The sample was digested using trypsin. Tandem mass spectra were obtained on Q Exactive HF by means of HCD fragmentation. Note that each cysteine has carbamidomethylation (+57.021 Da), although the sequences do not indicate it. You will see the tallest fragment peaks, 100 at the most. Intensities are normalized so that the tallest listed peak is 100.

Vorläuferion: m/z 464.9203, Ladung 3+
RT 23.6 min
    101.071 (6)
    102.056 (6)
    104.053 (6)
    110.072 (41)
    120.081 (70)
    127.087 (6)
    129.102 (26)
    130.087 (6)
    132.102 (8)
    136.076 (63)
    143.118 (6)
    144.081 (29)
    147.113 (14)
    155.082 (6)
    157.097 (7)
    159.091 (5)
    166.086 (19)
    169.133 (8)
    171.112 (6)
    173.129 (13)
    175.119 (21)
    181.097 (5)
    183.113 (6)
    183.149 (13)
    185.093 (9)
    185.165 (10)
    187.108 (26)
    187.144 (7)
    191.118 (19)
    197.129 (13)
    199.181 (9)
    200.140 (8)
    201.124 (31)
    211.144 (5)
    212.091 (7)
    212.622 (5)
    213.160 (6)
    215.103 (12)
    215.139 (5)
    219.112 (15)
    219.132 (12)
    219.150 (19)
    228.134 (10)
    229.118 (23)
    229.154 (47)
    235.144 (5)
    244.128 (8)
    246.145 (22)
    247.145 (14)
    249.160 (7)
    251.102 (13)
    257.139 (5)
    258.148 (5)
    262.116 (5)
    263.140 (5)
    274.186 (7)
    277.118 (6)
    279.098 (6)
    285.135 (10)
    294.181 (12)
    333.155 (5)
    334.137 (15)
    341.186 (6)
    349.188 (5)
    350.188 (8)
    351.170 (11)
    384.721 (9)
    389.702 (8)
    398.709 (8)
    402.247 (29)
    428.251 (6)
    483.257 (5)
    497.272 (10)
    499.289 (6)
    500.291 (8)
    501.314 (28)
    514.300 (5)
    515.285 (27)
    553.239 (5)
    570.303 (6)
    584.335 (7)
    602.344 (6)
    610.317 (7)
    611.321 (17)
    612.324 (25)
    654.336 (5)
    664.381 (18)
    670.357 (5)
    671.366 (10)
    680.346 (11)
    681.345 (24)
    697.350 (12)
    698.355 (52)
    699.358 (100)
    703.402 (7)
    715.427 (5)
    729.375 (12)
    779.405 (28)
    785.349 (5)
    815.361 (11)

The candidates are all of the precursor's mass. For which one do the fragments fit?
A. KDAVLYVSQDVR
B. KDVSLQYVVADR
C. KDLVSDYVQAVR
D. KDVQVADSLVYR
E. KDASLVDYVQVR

E, peptide KDASLVDYVQVR.

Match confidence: 99%
Identified fragments:
101.071  imm Q
136.076  imm Y
175.119  y1
244.128  b2
258.148  b5²⁺
274.186  y2
402.247  y3
497.272  b5-H2O
501.314  y4
515.285  b5
664.381  y5
729.375  b7
779.405  y6